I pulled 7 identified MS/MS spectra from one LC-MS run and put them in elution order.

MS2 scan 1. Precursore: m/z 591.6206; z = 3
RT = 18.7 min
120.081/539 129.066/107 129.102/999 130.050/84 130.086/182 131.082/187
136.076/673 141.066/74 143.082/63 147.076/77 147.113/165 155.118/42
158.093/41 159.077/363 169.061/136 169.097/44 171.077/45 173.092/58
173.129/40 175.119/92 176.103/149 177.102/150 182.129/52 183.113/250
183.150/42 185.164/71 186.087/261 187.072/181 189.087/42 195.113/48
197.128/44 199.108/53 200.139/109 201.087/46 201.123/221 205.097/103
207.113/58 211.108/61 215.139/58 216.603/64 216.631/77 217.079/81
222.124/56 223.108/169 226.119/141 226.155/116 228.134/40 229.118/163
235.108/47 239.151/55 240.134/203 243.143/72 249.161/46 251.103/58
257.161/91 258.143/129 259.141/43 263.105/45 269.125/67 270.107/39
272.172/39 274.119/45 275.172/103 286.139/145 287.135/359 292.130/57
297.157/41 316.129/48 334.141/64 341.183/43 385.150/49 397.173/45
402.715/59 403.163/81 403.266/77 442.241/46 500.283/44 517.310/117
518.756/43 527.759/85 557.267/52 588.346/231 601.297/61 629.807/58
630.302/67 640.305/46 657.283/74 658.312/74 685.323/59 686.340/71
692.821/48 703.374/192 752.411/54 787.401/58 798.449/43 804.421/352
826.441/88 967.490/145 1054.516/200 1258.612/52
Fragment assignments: 147.113 y1 +K, 275.172 y2 +Q, 403.266 y3 +K, 517.310 y4 +N, 588.346 y5 +A, 703.374 y6 +D, 804.421 y7 +T, 402.715 y7²⁺, 967.490 y8 +Y, 1054.516 y9 +S, 527.759 y9²⁺, 601.297 y10²⁺ +F, 1258.612 y11 +G, 629.807 y11²⁺, 159.077 b2 +TG, 287.135 b3 +Q, 129.102 y1-H2O, 130.086 y1-NH3, 257.161 y2-H2O, 258.143 y2-NH3, 500.283 y4-NH3, 787.401 y7-NH3, 518.756 y9-H2O²⁺, 685.323 y12-H2O²⁺, 141.066 b2-H2O, 269.125 b3-H2O, 270.107 b3-NH3, 131.082 a2, 259.141 a3, 158.093 internal GQ-CO, 169.061 internal EG-H2O, 177.102 internal GF-CO, 186.087 internal GQ, 187.072 internal EG, 200.139 internal QV-CO, 201.123 internal VE-CO, 205.097 internal GF, 207.113 internal FS-CO, 211.108 internal VE-H2O, 223.108 internal SY-CO, 228.134 internal QV, 229.118 internal VE, 235.108 internal FS, 243.143 internal NK, 251.103 internal SY, 274.119 internal GFS-H2O, 286.139 internal VEG, 292.130 internal GFS, 316.129 internal EGF-H2O, 334.141 internal EGF, 442.241 internal ANKQ, 120.081 Imm-F, 136.076 Imm-Y
Peptide matches:
  TGQVEGFSYTDANKQK [high]

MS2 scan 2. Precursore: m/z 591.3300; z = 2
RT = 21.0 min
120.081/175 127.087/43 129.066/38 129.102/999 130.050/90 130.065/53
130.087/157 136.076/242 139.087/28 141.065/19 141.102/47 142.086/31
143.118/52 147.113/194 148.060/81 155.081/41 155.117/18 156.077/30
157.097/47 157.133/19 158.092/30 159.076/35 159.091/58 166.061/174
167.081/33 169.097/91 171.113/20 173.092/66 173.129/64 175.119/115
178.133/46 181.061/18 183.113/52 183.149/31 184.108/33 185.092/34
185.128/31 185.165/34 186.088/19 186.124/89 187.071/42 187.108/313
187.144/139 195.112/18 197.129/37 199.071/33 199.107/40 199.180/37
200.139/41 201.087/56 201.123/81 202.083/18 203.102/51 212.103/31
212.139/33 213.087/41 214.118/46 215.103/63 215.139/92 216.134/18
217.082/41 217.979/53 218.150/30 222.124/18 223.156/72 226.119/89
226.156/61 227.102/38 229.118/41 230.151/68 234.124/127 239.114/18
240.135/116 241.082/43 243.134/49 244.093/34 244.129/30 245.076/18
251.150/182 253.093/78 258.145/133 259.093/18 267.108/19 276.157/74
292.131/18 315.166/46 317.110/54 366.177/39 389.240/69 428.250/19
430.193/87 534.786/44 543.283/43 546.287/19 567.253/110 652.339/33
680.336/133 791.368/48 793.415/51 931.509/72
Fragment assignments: 147.113 y1 +K, 276.157 y2 +E, 389.240 y3 +L, 931.509 y8, 534.786 y9²⁺ +H, 251.150 b2 +IH, 366.177 b3 +D, 567.253 b5 +SN, 680.336 b6 +L, 793.415 b7 +L, 129.102 y1-H2O, 130.087 y1-NH3, 258.145 y2-H2O, 223.156 a2, 652.339 a6
Peptide matches:
  IHDSNLLLEK [high]

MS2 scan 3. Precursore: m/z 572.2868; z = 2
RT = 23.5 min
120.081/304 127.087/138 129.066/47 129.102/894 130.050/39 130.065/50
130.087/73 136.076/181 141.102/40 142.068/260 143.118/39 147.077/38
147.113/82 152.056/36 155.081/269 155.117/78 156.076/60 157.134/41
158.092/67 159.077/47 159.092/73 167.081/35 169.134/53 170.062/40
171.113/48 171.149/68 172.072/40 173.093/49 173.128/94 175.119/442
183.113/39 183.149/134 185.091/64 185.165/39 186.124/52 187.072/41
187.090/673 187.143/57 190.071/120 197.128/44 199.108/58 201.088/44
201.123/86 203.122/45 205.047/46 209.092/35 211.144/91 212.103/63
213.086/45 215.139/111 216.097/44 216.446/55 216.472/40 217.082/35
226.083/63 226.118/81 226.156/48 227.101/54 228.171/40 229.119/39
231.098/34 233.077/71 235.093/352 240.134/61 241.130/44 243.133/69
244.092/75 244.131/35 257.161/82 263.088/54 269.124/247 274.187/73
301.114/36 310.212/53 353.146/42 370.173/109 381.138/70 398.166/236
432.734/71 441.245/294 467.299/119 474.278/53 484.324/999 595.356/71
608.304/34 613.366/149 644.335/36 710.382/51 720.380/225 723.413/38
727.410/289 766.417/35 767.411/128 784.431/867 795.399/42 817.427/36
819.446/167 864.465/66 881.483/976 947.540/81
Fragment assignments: 175.119 y1 +R, 274.187 y2 +V, 484.324 y4 +PI, 613.366 y5 +E, 727.410 y6 +N, 784.431 y7 +G, 881.483 y8 +P, 441.245 y8²⁺, 263.088 b2 +MM, 158.092 y1-NH3, 257.161 y2-NH3, 467.299 y4-NH3, 595.356 y5-H2O, 710.382 y6-NH3, 766.417 y7-H2O, 767.411 y7-NH3, 432.734 y8-NH3²⁺, 235.093 a2, 127.087 internal PG-CO, 155.081 internal PG, 172.072 internal GN, 183.149 internal PI-CO, 199.108 internal EP-CO, 209.092 internal EP-H2O, 211.144 internal PI, 216.097 internal NE-CO, 226.083 internal NE-H2O, 227.101 internal EP, 244.092 internal NE, 269.124 internal PGN, 301.114 internal GNE, 310.212 internal PIV, 398.166 internal PGNE, 608.304 internal PGNEPI
Peptide matches:
  MMPGNEPIVR [high]

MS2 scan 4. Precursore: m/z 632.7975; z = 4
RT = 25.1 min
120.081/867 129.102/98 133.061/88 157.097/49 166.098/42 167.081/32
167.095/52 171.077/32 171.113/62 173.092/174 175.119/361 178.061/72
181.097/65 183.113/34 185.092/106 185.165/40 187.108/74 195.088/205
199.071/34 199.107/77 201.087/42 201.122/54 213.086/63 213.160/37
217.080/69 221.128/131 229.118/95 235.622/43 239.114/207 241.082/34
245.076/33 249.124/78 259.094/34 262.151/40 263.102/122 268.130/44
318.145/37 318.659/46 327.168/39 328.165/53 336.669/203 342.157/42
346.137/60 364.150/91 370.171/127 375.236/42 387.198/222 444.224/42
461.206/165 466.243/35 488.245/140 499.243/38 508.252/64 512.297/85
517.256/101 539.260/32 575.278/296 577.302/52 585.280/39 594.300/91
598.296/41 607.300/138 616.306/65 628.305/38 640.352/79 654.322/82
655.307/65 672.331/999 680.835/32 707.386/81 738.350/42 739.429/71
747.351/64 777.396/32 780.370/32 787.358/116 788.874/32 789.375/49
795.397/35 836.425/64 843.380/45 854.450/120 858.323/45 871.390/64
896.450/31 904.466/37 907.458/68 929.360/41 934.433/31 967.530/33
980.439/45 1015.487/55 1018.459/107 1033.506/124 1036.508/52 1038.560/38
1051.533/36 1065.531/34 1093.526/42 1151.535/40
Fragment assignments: 175.119 y1 +R, 387.198 y3 +PD, 488.245 y4 +T, 575.278 y5 +S, 672.331 y6 +P, 336.669 y6²⁺, 787.358 y7 +D, 934.433 y8 +F, 239.114 b2 +HT, 904.466 b8, 1033.506 b9 +E, 517.256 b9²⁺, 616.306 b11²⁺ +PT, 747.351 b13²⁺ +FD, 370.171 y3-NH3, 235.622 y4-H2O²⁺, 654.322 y6-H2O, 655.307 y6-NH3, 444.224 b8-NH3²⁺, 1015.487 b9-H2O, 508.252 b9-H2O²⁺, 607.300 b11-H2O²⁺, 680.835 b12-H2O²⁺, 738.350 b13-H2O²⁺, 788.874 b14-H2O²⁺, 157.097 internal PS-CO, 167.081 internal PS-H2O, 171.113 internal PT-CO, 173.092 internal TA, 181.097 internal PT-H2O, 185.092 internal PS, 199.071 internal DT-H2O, 199.107 internal PT, 201.087 internal AE, 213.086 internal DP, 217.080 internal DT, 221.128 internal TF-CO, 249.124 internal TF, 263.102 internal FD, 346.137 internal TFD-H2O, 364.150 internal TFD, 461.206 internal PTFD, 120.081 Imm-F, 789.375 b14-H2O²⁺ iso1
Peptide matches:
  HTLKDHTAEPTFDTFDPSTPDR [high]
Looks chimeric with: GHFEEEEAIDVQHLSR, 3+, precursor 632.63. Ions: 195.088 b2, 262.151 y2, 342.157 b3, 375.236 y3, 512.297 y4, 640.352 y5, 854.450 y7, 858.323 b7, 929.360 b8, 967.530 y8

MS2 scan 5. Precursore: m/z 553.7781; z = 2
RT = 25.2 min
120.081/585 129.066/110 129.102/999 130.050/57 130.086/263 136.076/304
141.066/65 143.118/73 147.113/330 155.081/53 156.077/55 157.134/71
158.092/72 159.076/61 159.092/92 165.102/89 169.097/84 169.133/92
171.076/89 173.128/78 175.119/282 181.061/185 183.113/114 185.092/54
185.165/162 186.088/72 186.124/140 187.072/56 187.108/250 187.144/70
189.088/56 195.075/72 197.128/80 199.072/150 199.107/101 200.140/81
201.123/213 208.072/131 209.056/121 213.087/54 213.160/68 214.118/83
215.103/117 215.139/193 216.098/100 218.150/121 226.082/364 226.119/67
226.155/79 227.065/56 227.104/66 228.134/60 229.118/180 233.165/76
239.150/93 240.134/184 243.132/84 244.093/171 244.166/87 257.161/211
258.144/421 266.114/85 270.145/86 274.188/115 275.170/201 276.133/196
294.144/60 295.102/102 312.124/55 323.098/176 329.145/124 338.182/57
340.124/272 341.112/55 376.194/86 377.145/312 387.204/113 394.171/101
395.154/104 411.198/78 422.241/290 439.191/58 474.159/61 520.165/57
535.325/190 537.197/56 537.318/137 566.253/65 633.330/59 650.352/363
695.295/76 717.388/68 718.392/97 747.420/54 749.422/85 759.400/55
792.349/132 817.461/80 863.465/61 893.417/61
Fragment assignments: 147.113 y1 +K, 275.170 y2 +Q, 422.241 y3 +F, 535.325 y4 +L, 650.352 y5 +D, 749.422 y6 +V, 863.465 y7 +N, 244.093 b2 +EN, 129.102 y1-H2O, 130.086 y1-NH3, 257.161 y2-H2O, 258.144 y2-NH3, 633.330 y5-NH3, 226.082 b2-H2O, 227.065 b2-NH3, 340.124 b3-H2O, 341.112 b3-NH3, 439.191 b4-H2O, 216.098 a2, 329.145 internal NVD, 120.081 Imm-F
Peptide matches:
  ENNVDLFQK [high]

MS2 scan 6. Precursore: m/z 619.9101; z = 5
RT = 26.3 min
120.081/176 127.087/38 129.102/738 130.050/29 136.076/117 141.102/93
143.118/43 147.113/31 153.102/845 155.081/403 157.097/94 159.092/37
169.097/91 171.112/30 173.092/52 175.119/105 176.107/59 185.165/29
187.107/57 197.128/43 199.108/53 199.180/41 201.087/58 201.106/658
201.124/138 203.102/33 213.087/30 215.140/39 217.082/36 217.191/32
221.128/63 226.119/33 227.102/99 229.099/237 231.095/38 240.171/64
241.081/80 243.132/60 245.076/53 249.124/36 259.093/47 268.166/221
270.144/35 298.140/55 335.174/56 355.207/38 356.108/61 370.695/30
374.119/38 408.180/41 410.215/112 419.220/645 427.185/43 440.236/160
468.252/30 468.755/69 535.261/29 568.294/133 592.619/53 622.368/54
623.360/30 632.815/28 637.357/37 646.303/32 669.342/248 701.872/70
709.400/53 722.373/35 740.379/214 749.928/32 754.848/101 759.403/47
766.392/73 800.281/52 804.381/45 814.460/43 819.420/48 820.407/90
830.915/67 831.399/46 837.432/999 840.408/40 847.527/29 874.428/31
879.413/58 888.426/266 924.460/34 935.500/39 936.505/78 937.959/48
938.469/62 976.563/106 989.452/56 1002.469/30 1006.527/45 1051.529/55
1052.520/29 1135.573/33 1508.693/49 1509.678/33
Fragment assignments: 175.119 y1 +R, 440.236 y3 +HQ, 568.294 y4 +Q, 669.342 y5 +T, 335.174 y5²⁺, 740.379 y6 +A, 370.695 y6²⁺, 837.432 y7 +P, 419.220 y7²⁺, 936.505 y8 +V, 468.755 y8²⁺, 1051.529 y9 +D, 157.097 b2 +GV, 722.373 y6-H2O, 819.420 y7-H2O, 820.407 y7-NH3, 410.215 y7-H2O²⁺, 646.303 y11-H2O²⁺, 129.102 a2, 268.166 internal PGL, 270.144 internal PAT, 298.140 internal PEA, 355.207 internal PTR, 356.108 internal EED-H2O, 374.119 internal EED, 427.185 internal EPEA, 535.261 internal PATQH, 622.368 internal PGLPTR, 709.400 internal PTRPKE
Peptide matches:
  GVPMPGLPTRPKEPEAEEEDVPATQHQR [fairly high]

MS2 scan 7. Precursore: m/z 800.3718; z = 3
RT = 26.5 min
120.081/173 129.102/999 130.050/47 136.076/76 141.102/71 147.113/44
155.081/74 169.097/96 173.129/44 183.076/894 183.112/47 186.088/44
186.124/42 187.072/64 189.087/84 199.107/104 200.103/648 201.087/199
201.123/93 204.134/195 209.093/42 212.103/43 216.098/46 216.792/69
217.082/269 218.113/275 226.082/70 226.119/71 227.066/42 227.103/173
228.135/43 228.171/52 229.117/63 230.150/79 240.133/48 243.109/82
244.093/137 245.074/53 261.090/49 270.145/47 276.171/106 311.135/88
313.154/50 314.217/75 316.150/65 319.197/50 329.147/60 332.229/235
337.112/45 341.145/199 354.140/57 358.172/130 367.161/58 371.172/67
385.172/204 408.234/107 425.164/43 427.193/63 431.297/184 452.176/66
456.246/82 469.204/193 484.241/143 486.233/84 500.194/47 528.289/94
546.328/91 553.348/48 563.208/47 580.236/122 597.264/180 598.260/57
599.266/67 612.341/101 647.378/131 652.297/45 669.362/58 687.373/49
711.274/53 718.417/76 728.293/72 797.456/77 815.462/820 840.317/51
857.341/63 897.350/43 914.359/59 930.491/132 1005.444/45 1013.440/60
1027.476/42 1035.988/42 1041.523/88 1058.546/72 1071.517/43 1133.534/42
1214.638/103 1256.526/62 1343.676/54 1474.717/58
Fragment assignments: 147.113 y1 +K, 204.134 y2 +G, 332.229 y3 +K, 431.297 y4 +V, 546.328 y5 +D, 647.378 y6 +T, 718.417 y7 +A, 815.462 y8 +P, 408.234 y8²⁺, 930.491 y9 +D, 1058.546 y10 +Q, 1214.638 y12 +GV, 1343.676 y13 +E, 1474.717 y14 +M, 1035.988 y19²⁺, 130.050 b1 +[Acetyl]-S, 201.087 b2 +A, 329.147 b3 +Q, 129.102 y1-H2O, 186.124 y2-H2O, 314.217 y3-H2O, 797.456 y8-H2O, 1041.523 y10-NH3, 1027.476 y19-NH3²⁺, 183.076 b2-H2O, 311.135 b3-H2O, 270.145 internal PAT, 316.150 internal TDV, 341.145 internal PEN, 385.172 internal DPAT, 469.204 internal QPEN, 484.241 internal PATDV, 597.264 internal PENQQ
Peptide matches:
  [Acetyl]-SAQPENQQMEGVQDPATDVKGK [fairly high]

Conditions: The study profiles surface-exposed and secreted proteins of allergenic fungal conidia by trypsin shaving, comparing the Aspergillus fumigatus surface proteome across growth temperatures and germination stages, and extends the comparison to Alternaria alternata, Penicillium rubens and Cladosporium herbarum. Conditions of this sample: organism: Alternaria alternata; material: resting conidia. Enzymatic digestion was performed using trypsin. Mass spectrometer: Q Exactive.